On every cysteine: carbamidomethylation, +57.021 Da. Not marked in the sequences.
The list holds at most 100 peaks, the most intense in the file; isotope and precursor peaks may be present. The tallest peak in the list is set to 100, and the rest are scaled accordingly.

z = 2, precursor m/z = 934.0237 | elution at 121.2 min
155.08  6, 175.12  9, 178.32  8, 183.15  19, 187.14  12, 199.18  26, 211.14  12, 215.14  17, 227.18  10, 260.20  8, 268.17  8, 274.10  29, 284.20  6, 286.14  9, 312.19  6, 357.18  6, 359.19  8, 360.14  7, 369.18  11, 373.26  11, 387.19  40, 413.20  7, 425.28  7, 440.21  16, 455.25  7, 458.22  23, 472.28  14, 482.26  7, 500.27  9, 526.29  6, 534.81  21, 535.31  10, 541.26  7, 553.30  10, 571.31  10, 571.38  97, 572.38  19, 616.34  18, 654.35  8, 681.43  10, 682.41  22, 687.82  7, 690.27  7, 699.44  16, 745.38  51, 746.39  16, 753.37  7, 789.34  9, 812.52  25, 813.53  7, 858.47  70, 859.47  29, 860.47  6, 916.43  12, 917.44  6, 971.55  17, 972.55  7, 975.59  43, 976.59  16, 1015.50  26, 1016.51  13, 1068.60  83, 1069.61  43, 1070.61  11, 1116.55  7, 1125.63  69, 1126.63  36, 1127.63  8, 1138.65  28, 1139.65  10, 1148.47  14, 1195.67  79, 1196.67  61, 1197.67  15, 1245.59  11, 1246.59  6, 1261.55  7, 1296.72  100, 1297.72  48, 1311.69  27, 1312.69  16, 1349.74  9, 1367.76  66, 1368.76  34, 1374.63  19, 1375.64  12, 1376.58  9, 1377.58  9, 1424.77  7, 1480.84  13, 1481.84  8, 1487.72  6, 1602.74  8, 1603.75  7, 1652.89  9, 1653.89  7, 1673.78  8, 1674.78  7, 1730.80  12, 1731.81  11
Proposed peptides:
1) LTGDLATGYYIQPTLLK	fairly high, 90%
Modified residues: none | Theoretical neutral mass: 1866.0139 Da | Error: +10.2 ppm | Matched intensity: 52% | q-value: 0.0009 | Observed mass: 1866.033 Da
Identified fragments: a2 = 187.14 | internal LL-CO = 199.18 | b2 = 215.14 | internal LL = 227.18 | y2 = 260.20 | internal TGD = 274.10 | internal GDL = 286.14 | internal PTL = 312.19 | internal GDLA = 357.18 | a4 = 359.19 | b4-H2O = 369.18 | b4 = 387.19 | internal PTLL = 425.28 | internal YYI = 440.21 | a5 = 472.28 | b5-H2O = 482.26 | b5 = 500.27 | b6-H2O = 553.30 | b6 = 571.31 | y5 = 571.38 | y5 13C = 572.38 | b7-H2O = 654.35 | y6-H2O = 681.43 | y6-NH3 = 682.41 | y6 = 699.44 | y7 = 812.52 | y7 13C = 813.53 | y8 = 975.59 | y8 13C = 976.59 | y9 = 1138.65 | y9 13C = 1139.65 | y10 = 1195.67 | y10 13C = 1196.67 | y10 13C2 = 1197.67 | y11 = 1296.72 | y11 13C = 1297.72 | y12-H2O = 1349.74 | y12 = 1367.76 | y12 13C = 1368.76 | y13 = 1480.84 | y13 13C = 1481.84 | y15 = 1652.89 | y15 13C = 1653.89

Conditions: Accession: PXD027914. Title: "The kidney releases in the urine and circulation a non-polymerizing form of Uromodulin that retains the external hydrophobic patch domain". Conditions of this sample: organism: Homo sapiens; method: Orbitrap Fusion Lumos, trypsin digest, EThcD. Digestion protease: trypsin. Fragmentation = HCD.